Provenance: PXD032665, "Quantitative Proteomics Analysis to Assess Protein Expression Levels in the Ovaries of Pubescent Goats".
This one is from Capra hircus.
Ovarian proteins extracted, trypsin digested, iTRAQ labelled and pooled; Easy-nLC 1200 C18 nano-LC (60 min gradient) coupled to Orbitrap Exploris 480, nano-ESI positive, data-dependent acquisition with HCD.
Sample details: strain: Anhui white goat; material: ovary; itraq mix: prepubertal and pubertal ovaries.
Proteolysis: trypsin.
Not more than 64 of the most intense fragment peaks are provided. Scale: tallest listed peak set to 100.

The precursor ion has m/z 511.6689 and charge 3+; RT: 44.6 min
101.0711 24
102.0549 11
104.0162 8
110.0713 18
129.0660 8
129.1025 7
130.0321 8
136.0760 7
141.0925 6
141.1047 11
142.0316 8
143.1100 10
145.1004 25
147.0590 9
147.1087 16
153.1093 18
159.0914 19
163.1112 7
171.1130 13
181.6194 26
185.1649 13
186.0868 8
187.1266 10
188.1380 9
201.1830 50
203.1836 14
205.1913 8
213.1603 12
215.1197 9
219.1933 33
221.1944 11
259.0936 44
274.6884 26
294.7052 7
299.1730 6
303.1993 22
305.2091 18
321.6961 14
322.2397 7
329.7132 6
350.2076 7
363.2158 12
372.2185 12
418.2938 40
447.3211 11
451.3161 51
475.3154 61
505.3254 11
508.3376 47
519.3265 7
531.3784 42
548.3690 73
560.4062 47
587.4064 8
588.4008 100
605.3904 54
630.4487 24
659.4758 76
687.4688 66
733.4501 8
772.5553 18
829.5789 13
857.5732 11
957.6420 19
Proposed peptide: [iTRAQ8plex]-GLLVLQGPK[iTRAQ8plex]
P(correct): 98%
PTMs: an iTRAQ 8-plex tag on the N-terminus and an iTRAQ 8-plex tag on K9; Precursor error: -4.1 ppm; Bond coverage: 7 of 8; Neutral mass: 1531.985 Da
Peak assignments:
101.0711 24 imm Q
102.0549 11 none
104.0162 8 none
110.0713 18 none
129.0660 8 none
129.1025 7 none
130.0321 8 none
136.0760 7 none
141.0925 6 none
141.1047 11 none
142.0316 8 none
143.1100 10 none
145.1004 25 none
147.0590 9 none
147.1087 16 none
153.1093 18 none
159.0914 19 none
163.1112 7 none
171.1130 13 none
181.6194 26 none
185.1649 13 none
186.0868 8 none
187.1266 10 none
188.1380 9 none
201.1830 50 none
203.1836 14 none
205.1913 8 none
213.1603 12 none
215.1197 9 none
219.1933 33 none
221.1944 11 none
259.0936 44 none
274.6884 26 y2 2+
294.7052 7 none
299.1730 6 int(LQG)
303.1993 22 y3 2+
305.2091 18 intact tag
321.6961 14 none
322.2397 7 none
329.7132 6 none
350.2076 7 none
363.2158 12 none
372.2185 12 none
418.2938 40 none
447.3211 11 a2
451.3161 51 y1
475.3154 61 b2
505.3254 11 none
508.3376 47 none
519.3265 7 none
531.3784 42 none
548.3690 73 y2
560.4062 47 a3
587.4064 8 none
588.4008 100 b3
605.3904 54 y3
630.4487 24 none
659.4758 76 a4
687.4688 66 b4
733.4501 8 y4
772.5553 18 none
829.5789 13 none
857.5732 11 none
957.6420 19 none